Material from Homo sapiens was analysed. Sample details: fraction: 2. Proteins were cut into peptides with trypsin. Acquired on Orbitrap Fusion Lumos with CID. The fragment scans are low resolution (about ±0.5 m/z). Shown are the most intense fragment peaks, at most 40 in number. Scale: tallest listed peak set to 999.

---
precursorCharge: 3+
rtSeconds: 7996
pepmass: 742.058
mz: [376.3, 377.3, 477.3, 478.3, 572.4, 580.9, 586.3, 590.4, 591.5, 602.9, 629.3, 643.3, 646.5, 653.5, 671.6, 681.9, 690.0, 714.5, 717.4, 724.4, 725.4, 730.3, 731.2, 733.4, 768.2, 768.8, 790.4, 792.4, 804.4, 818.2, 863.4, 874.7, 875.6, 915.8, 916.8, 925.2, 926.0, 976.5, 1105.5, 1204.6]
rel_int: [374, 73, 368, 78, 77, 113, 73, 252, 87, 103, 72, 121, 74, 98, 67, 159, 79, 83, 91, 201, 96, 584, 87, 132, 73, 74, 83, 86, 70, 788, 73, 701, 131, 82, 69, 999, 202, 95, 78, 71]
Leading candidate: [TMT6plex]-DGSMGLWEVTDDVLTK[TMT6plex]
Probability correct: 99%
Chemical formula: C92[13C]8H160N20[15N]2O32S | Theoretical neutral mass: 2223.1499 Da | Explained intensity: 63% | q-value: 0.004 | Residues whose order the peaks leave open: D1-L6
Peak annotations: y1+ at 376.3 | y2+ at 477.3 | y3+ at 590.4 | y5+ at 804.4 | b6+ at 790.4 | b7+ at 976.5 | b8+ at 1105.5 | b9+ at 1204.6 | b9++ at 602.9 | b10++ at 653.5 | b12++ at 768.8 | b13++ at 818.2 | b14++ at 874.7 | b15++ at 925.2 | y3-H2O+ at 572.4 | y4-H2O+ at 671.6 | y1+ isotope at 377.3 | y2+ isotope at 478.3 | y3+ isotope at 591.5